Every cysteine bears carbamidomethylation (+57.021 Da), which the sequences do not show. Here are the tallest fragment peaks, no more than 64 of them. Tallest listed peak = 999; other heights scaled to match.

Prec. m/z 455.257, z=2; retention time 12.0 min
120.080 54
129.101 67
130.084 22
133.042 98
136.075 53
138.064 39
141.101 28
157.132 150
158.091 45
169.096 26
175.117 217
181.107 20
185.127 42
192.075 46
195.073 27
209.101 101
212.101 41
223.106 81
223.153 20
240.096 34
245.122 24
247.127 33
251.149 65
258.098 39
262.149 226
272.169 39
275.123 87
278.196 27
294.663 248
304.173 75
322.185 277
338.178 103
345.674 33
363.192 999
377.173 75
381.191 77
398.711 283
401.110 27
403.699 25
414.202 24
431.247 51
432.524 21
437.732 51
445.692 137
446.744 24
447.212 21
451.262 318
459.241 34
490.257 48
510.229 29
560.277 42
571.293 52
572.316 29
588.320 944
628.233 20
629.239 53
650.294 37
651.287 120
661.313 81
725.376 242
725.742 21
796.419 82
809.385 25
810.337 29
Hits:
  LAHHLYR: 99%
Modified residues: none; Molecular formula: C42H64N14O9; Theoretical neutral mass: 908.4981 Da; Intensity explained: 70%; Bond coverage: 6 of 6; Residues whose order the peaks leave open: none
Identified fragments: imm(Y) at 136.075, a2 at 157.132, y1-17 at 158.091, y1 at 175.117, AH-28 internal at 181.107, b2 at 185.127, AH internal at 209.101, HL-28 internal at 223.153, HH-28 internal at 247.127, HL internal at 251.149, HH internal at 275.123, y4^2 at 294.663, b3-18 at 304.173, b3 at 322.185, y2 at 338.178, y5^2 at 363.192, y6^2 at 398.711, a4 at 431.247, precursor-17^2 at 446.744, y3 at 451.262, b4 at 459.241, y4-17 at 571.293, y4 at 588.320, y5 at 725.376, y6 at 796.419

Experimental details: Proteins were cut into peptides with trypsin. The peptide ions were fragmented by HCD; the mass spectrometer was Orbitrap Exploris 480.